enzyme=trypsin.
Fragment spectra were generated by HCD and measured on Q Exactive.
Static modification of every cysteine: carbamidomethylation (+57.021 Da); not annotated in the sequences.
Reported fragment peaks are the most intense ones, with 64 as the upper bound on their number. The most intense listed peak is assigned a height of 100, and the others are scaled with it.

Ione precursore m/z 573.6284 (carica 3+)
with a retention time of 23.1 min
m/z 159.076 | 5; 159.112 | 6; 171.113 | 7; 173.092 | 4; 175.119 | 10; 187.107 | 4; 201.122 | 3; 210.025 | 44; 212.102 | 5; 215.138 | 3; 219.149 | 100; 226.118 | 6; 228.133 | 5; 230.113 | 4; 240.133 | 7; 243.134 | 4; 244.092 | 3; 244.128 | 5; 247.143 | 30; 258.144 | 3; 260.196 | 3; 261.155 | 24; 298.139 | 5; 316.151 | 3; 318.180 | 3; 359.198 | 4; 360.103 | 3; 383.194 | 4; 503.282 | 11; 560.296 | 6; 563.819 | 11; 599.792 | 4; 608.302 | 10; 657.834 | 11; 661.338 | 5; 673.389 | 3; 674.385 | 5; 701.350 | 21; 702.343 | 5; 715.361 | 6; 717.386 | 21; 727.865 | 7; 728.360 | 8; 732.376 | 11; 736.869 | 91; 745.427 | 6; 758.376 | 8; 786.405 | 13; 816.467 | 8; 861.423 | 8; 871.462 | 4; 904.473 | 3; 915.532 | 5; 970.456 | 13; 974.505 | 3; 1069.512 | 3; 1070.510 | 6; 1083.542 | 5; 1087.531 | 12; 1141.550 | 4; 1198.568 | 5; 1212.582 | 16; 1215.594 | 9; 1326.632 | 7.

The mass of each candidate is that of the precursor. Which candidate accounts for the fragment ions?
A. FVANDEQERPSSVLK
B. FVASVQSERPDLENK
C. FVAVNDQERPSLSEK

The answer is B, FVASVQSERPDLENK.

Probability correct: 99%
Annotation:
159.076  int AS
159.112  int SV-CO
171.113  int VA
187.107  int SV
215.138  int LE-CO
219.149  a2
228.133  int VQ
240.133  int VAS-H2O
243.134  int LE
244.092  int EN
244.128  y2-NH3
247.143  b2
258.144  int VAS
261.155  y2
318.180  b3
503.282  y4
599.792  b11-H2O++
608.302  y10++
657.834  y11++
701.350  y12++
702.343  b7-NH3
715.361  y6
727.865  y13-H2O++
728.360  y13-NH3++
736.869  y13++
786.405  y14++
871.462  y7
1070.510  y9-NH3
1087.531  y9
1215.594  y10